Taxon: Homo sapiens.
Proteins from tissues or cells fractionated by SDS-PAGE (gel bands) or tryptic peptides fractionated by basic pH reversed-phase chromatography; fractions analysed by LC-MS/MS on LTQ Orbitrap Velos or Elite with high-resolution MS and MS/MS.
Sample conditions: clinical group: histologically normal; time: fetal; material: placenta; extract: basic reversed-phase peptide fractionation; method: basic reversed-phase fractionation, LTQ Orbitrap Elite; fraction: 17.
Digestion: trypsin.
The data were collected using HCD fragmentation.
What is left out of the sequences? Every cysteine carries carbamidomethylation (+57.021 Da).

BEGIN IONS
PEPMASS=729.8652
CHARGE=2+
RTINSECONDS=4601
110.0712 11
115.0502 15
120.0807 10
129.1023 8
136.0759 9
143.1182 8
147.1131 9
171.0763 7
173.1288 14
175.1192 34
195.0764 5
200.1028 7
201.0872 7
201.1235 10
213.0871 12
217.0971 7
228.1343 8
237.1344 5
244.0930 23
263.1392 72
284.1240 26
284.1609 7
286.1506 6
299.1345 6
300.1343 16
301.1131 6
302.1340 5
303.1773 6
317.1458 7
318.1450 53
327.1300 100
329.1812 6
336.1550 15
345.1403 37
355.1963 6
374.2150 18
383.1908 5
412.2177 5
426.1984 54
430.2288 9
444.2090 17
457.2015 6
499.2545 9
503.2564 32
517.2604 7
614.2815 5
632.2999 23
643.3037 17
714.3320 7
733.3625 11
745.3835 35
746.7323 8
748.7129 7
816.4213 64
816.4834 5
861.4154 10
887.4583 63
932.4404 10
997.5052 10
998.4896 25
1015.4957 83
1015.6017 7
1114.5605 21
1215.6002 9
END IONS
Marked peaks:
175.1192  y1
303.1773  y2
374.2150  y3
503.2564  y4
632.2999  y5
745.3835  y6
816.4213  y7
887.4583  y8
115.0502  b1
244.0930  b2
345.1403  b3
444.2090  b4
643.3037  b6
286.1506  y2-NH3
997.5052  y9-H2O
998.4896  y9-NH3
499.2545  y9-H2O++
327.1300  b3-H2O
426.1984  b4-H2O
317.1458  a3
173.1288  int(TV-CO)
200.1028  int(QA)
201.0872  int(EA)
201.1235  int(TV)
228.1343  int(VQ)
329.1812  int(TVQ)
ID: [+43.0058]-AETVQAALEEAQR (confident)
Modified residues: carbamylation on the N-terminus; Error: +3.3 ppm; Bond coverage: 12 of 12; Source protein: Laminin subunit beta-2 (LAMB2, P55268); Protein positions: 1604-1616; Protein's organism: Homo sapiens; Measured neutral mass: 1457.716 Da; Order not shown by the fragments: none